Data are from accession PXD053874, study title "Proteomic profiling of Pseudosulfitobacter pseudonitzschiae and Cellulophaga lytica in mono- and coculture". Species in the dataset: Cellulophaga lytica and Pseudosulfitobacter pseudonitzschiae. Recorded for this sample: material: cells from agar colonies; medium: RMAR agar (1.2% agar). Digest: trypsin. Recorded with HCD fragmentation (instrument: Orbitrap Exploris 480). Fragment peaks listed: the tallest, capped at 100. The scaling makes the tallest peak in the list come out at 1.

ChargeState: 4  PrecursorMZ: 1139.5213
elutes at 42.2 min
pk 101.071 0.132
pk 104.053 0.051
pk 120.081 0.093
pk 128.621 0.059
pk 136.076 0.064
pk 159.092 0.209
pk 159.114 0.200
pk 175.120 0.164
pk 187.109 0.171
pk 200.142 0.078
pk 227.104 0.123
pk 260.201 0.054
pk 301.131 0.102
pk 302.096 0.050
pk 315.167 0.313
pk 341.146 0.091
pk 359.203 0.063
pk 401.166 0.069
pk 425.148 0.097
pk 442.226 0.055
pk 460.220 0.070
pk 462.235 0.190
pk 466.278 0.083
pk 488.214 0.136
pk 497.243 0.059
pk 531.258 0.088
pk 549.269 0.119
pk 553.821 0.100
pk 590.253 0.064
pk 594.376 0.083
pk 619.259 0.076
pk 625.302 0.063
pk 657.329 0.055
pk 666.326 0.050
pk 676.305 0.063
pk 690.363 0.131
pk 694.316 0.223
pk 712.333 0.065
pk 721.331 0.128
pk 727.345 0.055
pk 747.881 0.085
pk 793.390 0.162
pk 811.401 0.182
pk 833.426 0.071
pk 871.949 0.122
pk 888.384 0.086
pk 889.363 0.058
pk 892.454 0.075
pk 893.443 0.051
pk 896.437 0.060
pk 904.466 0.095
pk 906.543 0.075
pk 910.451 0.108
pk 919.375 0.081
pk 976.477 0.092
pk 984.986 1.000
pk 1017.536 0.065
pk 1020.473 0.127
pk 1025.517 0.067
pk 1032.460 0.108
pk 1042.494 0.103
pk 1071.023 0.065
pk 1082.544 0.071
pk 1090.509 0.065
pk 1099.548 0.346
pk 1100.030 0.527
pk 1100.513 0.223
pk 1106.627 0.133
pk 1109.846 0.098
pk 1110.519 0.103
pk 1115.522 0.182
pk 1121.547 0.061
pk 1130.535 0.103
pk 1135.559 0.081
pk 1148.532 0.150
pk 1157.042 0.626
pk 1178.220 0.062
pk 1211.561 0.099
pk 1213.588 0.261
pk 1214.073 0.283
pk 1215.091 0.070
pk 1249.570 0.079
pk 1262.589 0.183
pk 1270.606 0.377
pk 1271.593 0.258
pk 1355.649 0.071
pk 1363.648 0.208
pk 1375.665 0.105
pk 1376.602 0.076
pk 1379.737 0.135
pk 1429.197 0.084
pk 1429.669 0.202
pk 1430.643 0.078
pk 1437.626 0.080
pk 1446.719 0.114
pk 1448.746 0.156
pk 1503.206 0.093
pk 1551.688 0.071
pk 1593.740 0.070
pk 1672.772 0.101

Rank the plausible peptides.
SVQFSYVVDGEPENFMWNIDGGDPETFDGTDAEVNVKYKR
Confidence: 0.99

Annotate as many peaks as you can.
* 175.12 = y1
* 466.28 = y3
* 594.38 = y4
* 906.54 = y7
* 1106.63 = y9
* 553.82 = y9++
* 1379.74 = y12
* 690.36 = y12++
* 747.88 = y13++
* 871.95 = y15++
* 984.99 = y17++
* 1042.49 = y18++
* 1071.02 = y19++
* 1157.04 = y21++
* 1213.59 = y22++
* 1270.61 = y23++
* 1363.65 = y24++
* 1672.77 = y29++
* 1115.52 = y29+++
* 187.11 = b2
* 315.17 = b3
* 462.24 = b4
* 549.27 = b5
* 712.33 = b6
* 811.40 = b7
* 910.45 = b8
* 1211.56 = b11
* 1551.69 = b14
* 976.48 = y17-NH3++
* 1090.51 = y20-H2O++
* 1148.53 = y21-NH3++
* 531.26 = b5-H2O
* 694.32 = b6-H2O
* 793.39 = b7-H2O
* 892.45 = b8-H2O
* 893.44 = b8-NH3
* 159.11 = a2
* 227.10 = internal EP
* 301.13 = internal WN
* 341.15 = internal PEN
* 401.17 = internal VDGE
* 488.21 = internal PENF
* 497.24 = internal FSYV
* 619.26 = internal PENFM
* 101.07 = Q immonium
* 104.05 = M immonium
* 120.08 = F immonium
* 136.08 = Y immonium
* 159.09 = W immonium

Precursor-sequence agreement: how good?
Calc. m/z 1139.5222, error -0.8 ppm.

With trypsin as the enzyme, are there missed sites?
It contains 2, located after K37 and K39.

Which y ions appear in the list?
y1, y3, y4, y7, y9, y12, y13, y15, y17, y18, y19, y21, y22, y23, y24 and y29.

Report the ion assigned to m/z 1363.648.
Ion: y24++. m/z: 1363.648. Corresponds to the last 24 residues (WNIDGGDPETFDGTDAEVNVKYKR), charge 2+.